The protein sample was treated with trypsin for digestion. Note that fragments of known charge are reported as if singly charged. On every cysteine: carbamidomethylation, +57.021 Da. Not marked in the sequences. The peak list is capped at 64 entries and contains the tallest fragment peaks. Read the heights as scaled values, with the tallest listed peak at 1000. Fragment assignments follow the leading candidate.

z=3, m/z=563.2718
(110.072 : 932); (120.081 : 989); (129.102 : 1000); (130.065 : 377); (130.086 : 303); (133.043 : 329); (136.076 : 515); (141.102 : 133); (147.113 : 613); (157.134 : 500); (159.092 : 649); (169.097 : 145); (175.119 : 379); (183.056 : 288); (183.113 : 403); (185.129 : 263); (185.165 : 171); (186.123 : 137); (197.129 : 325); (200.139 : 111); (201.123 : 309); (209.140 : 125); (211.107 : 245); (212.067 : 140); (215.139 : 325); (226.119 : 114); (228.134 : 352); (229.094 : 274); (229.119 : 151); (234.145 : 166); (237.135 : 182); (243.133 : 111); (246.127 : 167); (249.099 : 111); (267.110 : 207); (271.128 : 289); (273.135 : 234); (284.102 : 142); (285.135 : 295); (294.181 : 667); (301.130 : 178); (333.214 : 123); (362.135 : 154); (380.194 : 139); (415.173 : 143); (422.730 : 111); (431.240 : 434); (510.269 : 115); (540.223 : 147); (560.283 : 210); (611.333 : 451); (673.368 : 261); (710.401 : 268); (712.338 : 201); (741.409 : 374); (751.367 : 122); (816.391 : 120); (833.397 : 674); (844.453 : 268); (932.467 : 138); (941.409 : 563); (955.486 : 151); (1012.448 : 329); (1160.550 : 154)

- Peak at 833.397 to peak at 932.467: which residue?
  The spacing of 99.070 matches valine (V), whose residue mass is 99.068.

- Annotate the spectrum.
  147.113  y1
294.181  y2
431.240  y3
560.283  y4
673.368  y5
833.397  y6
932.467  y7
1160.550  y9
228.134  b2
129.102  y1-H2O
130.086  y1-NH3
211.107  b2-NH3
200.139  a2
380.194  int LEH
415.173  int NNW
540.223  int CLEH
110.072  immonium H
120.081  immonium F
133.043  immonium C(cam)
159.092  immonium W

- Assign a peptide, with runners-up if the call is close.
  LNNWNNVCLEHFK [very high]

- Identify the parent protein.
  Uncharacterized protein LOC118279338 (LOC118279338, A0A9R0ES88, Spodoptera frugiperda), residues 156 to 168 (other genes whose proteins hold it: 2).

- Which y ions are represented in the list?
  y1, y2, y3, y4, y5, y6, y7 and y9.

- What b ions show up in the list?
  b2.

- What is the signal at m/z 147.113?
  At m/z 147.113 the ion is y1, which denotes the last residue (K), charge 1+.